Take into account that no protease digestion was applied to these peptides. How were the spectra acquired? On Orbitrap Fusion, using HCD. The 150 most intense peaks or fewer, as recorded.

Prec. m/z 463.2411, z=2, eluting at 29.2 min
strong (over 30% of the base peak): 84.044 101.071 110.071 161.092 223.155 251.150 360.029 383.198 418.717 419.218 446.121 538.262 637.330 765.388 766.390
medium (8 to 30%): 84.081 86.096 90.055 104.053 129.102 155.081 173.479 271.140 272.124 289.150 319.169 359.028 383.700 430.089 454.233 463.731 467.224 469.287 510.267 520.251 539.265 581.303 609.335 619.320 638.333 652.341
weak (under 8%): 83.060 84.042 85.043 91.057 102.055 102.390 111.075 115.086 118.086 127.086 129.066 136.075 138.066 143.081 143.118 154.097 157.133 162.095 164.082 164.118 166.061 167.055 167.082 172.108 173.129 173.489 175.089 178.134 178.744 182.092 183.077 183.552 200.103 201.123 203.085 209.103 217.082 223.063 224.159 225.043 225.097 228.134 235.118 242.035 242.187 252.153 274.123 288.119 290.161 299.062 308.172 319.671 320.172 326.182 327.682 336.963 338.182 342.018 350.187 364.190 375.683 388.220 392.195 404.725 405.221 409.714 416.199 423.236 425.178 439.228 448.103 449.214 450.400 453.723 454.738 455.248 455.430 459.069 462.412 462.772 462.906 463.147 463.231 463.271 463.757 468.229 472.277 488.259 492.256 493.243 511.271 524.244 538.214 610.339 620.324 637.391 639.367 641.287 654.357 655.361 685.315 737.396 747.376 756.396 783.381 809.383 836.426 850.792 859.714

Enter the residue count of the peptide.
9 residues.

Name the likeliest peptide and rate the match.
HLSEAVQAA (99%)

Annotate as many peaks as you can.
* 90.055 = y1
* 161.092 = y2
* 289.150 = y3
* 388.220 = y4
* 251.150 = b2
* 338.182 = b3
* 467.224 = b4
* 538.262 = b5
* 637.330 = b6
* 319.169 = b6++
* 765.388 = b7
* 383.198 = b7++
* 836.426 = b8
* 418.717 = b8++
* 271.140 = y3-H2O
* 272.124 = y3-NH3
* 449.214 = b4-H2O
* 520.251 = b5-H2O
* 619.320 = b6-H2O
* 747.376 = b7-H2O
* 409.714 = b8-H2O++
* 223.155 = a2
* 439.228 = a4
* 609.335 = a6
* 737.396 = a7
* 454.233 = parent-H2O++
* 172.108 = int QA-CO
* 173.129 = int LS-CO
* 200.103 = int QA
* 201.123 = int LS
* 217.082 = int SE
* 228.134 = int VQ
* 288.119 = int SEA
* 84.044 = Imm-E-H2O
* 86.096 = Imm-L/I
* 101.071 = Imm-Q
* 102.055 = Imm-E
* 110.071 = Imm-H
* 111.075 = Imm-H iso1
* 162.095 = y2 iso1
* 224.159 = a2 iso1
* 252.153 = b2 iso1
* 319.671 = b6++ iso1
* 320.172 = b6++ iso2
* 383.700 = b7++ iso1
* 419.218 = b8++ iso1
* 454.738 = parent-H2O++ iso1
* 468.229 = b4 iso1
* 539.265 = b5 iso1
* 610.339 = a6 iso1
* 620.324 = b6-H2O iso1
* 638.333 = b6 iso1
* 766.390 = b7 iso1
Probably mixed in: AAMAASPHAV/2 at m/z 463.23, with y1 118.086, b2 143.081, b3 274.123, y3 326.182, b5 416.199, y4 423.236, y5 510.267, y6 581.303, y7 652.341, y8 783.381